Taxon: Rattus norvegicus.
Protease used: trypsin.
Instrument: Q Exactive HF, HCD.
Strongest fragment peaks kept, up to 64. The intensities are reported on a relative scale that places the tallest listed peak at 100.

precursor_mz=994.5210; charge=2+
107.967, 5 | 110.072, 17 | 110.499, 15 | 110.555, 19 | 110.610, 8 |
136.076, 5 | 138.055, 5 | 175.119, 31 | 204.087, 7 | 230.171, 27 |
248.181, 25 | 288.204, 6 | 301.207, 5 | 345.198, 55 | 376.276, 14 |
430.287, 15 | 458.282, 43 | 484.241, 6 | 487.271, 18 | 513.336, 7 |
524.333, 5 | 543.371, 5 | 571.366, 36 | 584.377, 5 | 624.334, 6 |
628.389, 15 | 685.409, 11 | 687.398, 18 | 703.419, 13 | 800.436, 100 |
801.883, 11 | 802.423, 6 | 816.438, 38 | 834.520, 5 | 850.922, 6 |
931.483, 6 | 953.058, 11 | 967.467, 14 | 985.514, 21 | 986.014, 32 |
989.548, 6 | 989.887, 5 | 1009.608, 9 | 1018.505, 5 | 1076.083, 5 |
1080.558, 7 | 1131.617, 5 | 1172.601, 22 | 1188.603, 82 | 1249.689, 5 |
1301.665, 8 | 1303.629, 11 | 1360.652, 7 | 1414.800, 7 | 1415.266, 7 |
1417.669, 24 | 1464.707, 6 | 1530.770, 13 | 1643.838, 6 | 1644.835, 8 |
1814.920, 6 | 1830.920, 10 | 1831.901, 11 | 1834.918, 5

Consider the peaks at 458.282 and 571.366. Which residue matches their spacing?
The observed gap, 113.084, agrees with the residue mass of leucine or isoleucine (L/I), 113.084.

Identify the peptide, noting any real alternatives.
* (tmt)-DILGGN(deam)GISDEYHVIR | 99%

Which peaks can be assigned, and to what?
imm. H at 110.072; imm. Y at 136.076; y1 at 175.119; whole tag at 230.171; y2 at 288.204; b1 at 345.198; a2 at 430.287; b2 at 458.282; y4 at 524.333; a3 at 543.371; b3 at 571.366; b4 at 628.389; b5 at 685.409; y5 at 687.398; b6 at 800.436; y6 at 816.438; b14++ at 850.922; p-H2O++ at 985.514; p-NH3++ at 986.014; y8 at 1018.505; b10 at 1172.601; y10 at 1188.603; y11 at 1303.629; y12 at 1360.652; y13 at 1417.669; b12 at 1464.707; y14 at 1530.770; y15 at 1643.838; y15 M+1 at 1644.835

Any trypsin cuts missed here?
Missed sites: 0.

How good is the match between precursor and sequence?
Against the calculated m/z of 994.5180, the error is +3.1 ppm.

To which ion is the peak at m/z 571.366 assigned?
The peak at m/z 571.366 is b3: the first 3 residues (DIL), charge 1+.